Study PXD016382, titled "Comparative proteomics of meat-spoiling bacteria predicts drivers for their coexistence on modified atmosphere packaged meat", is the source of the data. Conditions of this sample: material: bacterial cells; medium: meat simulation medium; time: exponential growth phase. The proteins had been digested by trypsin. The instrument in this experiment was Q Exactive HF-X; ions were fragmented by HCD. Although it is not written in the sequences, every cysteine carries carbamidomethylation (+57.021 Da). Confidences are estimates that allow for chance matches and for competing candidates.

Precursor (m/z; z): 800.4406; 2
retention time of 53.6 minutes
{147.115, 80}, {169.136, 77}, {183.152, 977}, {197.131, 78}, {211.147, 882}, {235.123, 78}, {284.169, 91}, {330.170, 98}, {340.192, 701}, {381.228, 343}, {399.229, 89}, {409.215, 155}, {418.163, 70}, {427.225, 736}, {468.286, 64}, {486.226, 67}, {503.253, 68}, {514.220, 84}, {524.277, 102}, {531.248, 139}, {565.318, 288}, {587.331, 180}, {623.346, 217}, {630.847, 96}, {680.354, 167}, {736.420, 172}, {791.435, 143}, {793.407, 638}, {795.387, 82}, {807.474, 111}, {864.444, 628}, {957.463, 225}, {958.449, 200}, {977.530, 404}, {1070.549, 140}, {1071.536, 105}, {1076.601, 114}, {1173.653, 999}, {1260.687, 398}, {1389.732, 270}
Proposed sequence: PLESPVLAGGNPSPHK
Certainty: 99%
Elemental formula: C71H114N20O22; Error: +15.6 ppm; Matched intensity: 84%; Bond coverage: 10 of 15; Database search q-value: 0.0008; Source protein: Cysteine synthase (cysK, A0A2X0PVX8); Location: 204-219; Residues whose order the peaks leave open: P1-L2, G9-N11, P12-S13, P14-H15
Annotation:
147.115	y1
381.228	y3
565.318	y5
793.407	y8
864.444	y9
977.530	y10
1076.601	y11
1173.653	y12
587.331	y12^2
1260.687	y13
630.847	y13^2
1389.732	y14
211.147	b2
340.192	b3
427.225	b4
524.277	b5
623.346	b6
807.474	b8
409.215	b4-H2O
183.152	a2
399.229	a4
791.435	precursor-H2O^2
169.136	internal-PV-CO
197.131	internal-PV
235.123	internal-PH
330.170	internal-LES